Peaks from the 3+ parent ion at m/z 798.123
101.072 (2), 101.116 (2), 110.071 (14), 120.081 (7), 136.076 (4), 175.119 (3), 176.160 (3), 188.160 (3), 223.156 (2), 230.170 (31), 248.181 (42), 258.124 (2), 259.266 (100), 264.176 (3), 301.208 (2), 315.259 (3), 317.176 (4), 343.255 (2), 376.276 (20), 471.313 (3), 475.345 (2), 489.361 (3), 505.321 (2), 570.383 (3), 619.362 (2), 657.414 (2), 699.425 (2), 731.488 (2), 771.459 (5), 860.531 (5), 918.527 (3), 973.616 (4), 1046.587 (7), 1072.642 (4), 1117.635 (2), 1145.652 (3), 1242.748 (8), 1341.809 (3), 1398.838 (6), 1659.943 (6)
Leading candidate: [TMT6plex]-AIGVSNFQVHHLEELLK[TMT6plex] 0.90
Formula: C104[13C]8H180N26[15N]2O29
Calculated monoisotopic mass: 2391.3680 Da
Explained intensity: 36%
Cleavages seen: 13 of 16
Species: Bacillus subtilis
Observed mass: 2391.347 Da
Order not fixed by the main ion series: I2-G3, E14-L15
Interpreted peaks: 101.072 = imm Q, 110.071 = imm H, 120.081 = imm F, 230.170 = cleaved tag, 301.208 = b1, 376.276 = y1, 471.313 = b3, 489.361 = y2, 570.383 = b4, 657.414 = b5, 731.488 = y4, 771.459 = b6, 860.531 = y5, 918.527 = b7, 973.616 = y6, 1046.587 = b8, 1145.652 = b9

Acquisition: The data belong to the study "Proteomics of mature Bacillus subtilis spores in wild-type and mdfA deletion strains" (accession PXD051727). Organism of origin: Bacillus subtilis PY79. Protein cleavage by trypsin. The mass spectrometer used for acquisition was Orbitrap Fusion.